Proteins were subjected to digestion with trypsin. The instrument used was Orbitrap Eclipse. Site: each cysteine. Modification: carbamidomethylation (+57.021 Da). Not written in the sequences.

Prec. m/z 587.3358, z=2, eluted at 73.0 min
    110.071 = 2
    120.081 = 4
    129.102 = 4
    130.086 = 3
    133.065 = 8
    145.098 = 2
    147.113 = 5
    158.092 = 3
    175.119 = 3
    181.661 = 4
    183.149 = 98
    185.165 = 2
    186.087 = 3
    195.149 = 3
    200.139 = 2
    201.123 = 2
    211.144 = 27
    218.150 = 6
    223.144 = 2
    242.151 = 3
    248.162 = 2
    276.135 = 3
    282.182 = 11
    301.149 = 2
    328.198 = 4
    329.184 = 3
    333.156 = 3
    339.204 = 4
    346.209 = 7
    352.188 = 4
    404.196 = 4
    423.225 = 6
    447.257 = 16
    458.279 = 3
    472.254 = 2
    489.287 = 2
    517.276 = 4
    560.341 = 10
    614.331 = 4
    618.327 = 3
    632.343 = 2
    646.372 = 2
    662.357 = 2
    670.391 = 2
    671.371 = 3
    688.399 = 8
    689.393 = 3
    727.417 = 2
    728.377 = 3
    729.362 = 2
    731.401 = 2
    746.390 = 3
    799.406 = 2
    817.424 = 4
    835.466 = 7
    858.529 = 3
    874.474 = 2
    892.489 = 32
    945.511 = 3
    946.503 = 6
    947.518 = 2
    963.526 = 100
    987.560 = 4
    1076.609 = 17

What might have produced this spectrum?
PIAGFQLTQAK, probability 0.99

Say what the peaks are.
[(147.113, "y(1)"), (218.150, "y(2)"), (346.209, "y(3)"), (447.257, "y(4)"), (560.341, "y(5)"), (688.399, "y(6)"), (835.466, "y(7)"), (892.489, "y(8)"), (963.526, "y(9)"), (1076.609, "y(10)"), (211.144, "b(2)"), (282.182, "b(3)"), (339.204, "b(4)"), (614.331, "b(6)"), (727.417, "b(7)"), (129.102, "y(1)-H2O"), (130.086, "y(1)-NH3"), (200.139, "y(2)-H2O"), (201.123, "y(2)-NH3"), (328.198, "y(3)-H2O"), (329.184, "y(3)-NH3"), (670.391, "y(6)-H2O"), (671.371, "y(6)-NH3"), (874.474, "y(8)-H2O"), (945.511, "y(9)-H2O"), (946.503, "y(9)-NH3"), (183.149, "a(2)"), (242.151, "int(QL)"), (276.135, "int(FQ)"), (301.149, "int(TQA)"), (333.156, "int(GFQ)"), (404.196, "int(AGFQ)"), (120.081, "imm. F")]

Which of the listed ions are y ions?
y1, y2, y3, y4, y5, y6, y7, y8, y9 and y10.

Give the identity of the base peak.
The signal at m/z 963.526 corresponds to y(9), namely the last 9 residues (AGFQLTQAK), charge 1+.

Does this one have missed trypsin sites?
No.